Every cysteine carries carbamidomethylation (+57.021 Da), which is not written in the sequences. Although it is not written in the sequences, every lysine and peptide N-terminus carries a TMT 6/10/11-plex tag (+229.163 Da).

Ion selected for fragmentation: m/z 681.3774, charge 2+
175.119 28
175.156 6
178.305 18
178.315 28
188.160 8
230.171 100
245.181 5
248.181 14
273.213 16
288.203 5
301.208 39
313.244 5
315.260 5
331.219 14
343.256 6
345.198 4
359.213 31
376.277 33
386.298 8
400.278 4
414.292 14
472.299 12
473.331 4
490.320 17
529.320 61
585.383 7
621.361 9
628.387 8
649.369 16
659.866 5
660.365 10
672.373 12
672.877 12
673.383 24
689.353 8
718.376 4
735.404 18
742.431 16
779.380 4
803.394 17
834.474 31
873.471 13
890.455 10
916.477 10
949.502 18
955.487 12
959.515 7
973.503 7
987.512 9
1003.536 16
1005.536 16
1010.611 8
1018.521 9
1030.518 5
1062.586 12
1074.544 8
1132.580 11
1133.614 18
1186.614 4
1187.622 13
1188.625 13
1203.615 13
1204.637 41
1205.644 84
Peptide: ELGCNLGTIR, secure, 99%
Theoretical neutral mass: 1360.7336 Da
Intensity explained: 37%
Bonds covered: 9 of 9
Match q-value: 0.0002
Observed mass: 1360.740 Da
Stretches of unproven order: none
Fragment matches:
intact tag 230.171
b3 529.320
b1 359.213
y1 175.119
b5 803.394
y9 1003.536
a1 331.219
b9+i 1188.625
b9 1187.622
b7-H2O 955.487
prec-H2O(2+)+i 672.877
prec-H2O(2+) 672.373
b2 472.299
b6 916.477
y8 890.455
b4 689.353
b8 1074.544
b7 973.503
y2 288.203
Further peaks fit a co-eluting peptide: AIDVNMNK, 2+, precursor 681.90. Ions: y1 376.277, b2 414.292, y2 490.320, y3 621.361, b4 628.387, y4 735.404, b5 742.431, y5 834.474, b6 873.471, y6 949.502, b7 987.512, y7 1062.586

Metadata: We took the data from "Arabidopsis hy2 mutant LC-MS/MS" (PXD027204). Derived from Arabidopsis thaliana. The digesting enzyme was trypsin. Tandem mass spectra were obtained on Orbitrap Fusion Lumos by means of HCD fragmentation.